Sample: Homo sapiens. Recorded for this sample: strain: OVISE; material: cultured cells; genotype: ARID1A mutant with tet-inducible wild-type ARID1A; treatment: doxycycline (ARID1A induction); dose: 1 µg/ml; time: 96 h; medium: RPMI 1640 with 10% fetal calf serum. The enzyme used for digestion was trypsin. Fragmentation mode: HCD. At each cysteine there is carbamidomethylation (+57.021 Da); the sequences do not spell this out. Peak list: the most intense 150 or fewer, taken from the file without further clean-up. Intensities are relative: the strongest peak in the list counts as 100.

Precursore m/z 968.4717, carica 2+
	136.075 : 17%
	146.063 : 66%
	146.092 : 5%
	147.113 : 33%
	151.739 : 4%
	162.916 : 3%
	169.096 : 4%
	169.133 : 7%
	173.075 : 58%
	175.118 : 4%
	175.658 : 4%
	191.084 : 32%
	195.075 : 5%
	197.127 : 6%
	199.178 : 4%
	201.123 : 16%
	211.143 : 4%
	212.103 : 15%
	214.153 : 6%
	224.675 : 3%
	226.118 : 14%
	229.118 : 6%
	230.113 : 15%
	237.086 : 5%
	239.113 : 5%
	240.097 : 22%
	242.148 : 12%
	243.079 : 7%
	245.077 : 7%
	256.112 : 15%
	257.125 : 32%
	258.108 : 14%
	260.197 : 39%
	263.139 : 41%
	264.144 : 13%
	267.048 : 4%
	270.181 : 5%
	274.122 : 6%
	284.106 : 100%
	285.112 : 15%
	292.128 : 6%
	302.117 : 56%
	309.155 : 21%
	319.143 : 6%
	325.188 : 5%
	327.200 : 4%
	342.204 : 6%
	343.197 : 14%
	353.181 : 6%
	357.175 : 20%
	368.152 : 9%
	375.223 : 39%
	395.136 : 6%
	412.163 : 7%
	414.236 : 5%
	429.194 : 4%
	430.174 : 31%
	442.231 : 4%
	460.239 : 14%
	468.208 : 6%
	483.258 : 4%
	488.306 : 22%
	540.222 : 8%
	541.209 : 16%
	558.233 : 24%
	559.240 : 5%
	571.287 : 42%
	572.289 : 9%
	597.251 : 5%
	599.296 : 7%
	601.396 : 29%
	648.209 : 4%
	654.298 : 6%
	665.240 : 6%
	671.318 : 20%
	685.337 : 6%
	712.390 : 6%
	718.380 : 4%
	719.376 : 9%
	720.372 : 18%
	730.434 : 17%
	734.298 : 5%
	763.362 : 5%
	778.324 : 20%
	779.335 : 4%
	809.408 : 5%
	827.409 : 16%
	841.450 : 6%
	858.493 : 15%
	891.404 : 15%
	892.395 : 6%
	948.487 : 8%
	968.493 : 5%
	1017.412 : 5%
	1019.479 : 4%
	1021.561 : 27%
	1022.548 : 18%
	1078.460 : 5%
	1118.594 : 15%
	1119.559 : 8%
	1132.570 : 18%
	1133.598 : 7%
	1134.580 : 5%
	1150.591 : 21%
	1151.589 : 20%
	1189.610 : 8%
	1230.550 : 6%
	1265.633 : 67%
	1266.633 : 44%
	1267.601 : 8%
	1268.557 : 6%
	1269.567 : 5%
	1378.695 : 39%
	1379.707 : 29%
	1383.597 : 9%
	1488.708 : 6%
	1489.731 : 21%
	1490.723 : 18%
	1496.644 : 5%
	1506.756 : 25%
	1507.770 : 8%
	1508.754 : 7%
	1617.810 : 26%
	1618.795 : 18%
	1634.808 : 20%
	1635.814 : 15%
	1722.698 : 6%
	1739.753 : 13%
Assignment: [+42.0106]-MQQQLDEYQELLDIK - near certain, 99%
Mods: acetylation on the N-terminus; Explained intensity: 61%; Cleavages seen: 13 of 14; Protein: Prelamin-A/C (LMNA, P02545); Location: 352-366; Protein's organism: Homo sapiens; Measured neutral mass: 1934.929 Da; Residues the ladder does not order: M1-Q2
Matched peaks:
- 284.11: b2-H2O
- 1265.63: y10
- 146.06: a1
- 302.12: b2
- 1266.63: y10 iso1
- 375.22: y3
- 1378.70: y11
- 260.20: y2
- 147.11: y1
- 257.13: int(QQ)
- 430.17: b3
- 1379.71: y11 iso1
- 601.40: y5
- 1021.56: y8
- 1617.81: y13-NH3
- 1506.76: y12
- 558.23: b4
- 488.31: y4
- 240.10: int(QE-H2O)
- 1150.59: y9
- 1489.73: y12-NH3
- 671.32: b5
- 1151.59: y9 iso1
- 1634.81: y13
- 357.18: int(QLD)
- 1490.72: y12-NH3 iso1
- 1132.57: y9-H2O
- 136.08: imm. Y
- 730.43: y6
- 201.12: int(LD-CO)
- 541.21: b4-NH3
- 230.11: int(QE-CO)
- 858.49: y7
- 1635.81: y13 iso1
- 285.11: b2-H2O iso1
- 258.11: int(QE)
- 242.15: int(QL)
- 1507.77: y12 iso1
- 540.22: b4-H2O
- 412.16: b3-H2O
- 245.08: int(DE)
- 274.12: a2
- 214.15: int(QL-CO)
- 229.12: int(LD)
- 342.20: int(LLD)
- 292.13: int(YQ)
- 654.30: b5-NH3
- 841.45: y7-NH3
- 1078.46: b8
- 559.24: b4 iso1
- 809.41: y13-NH3++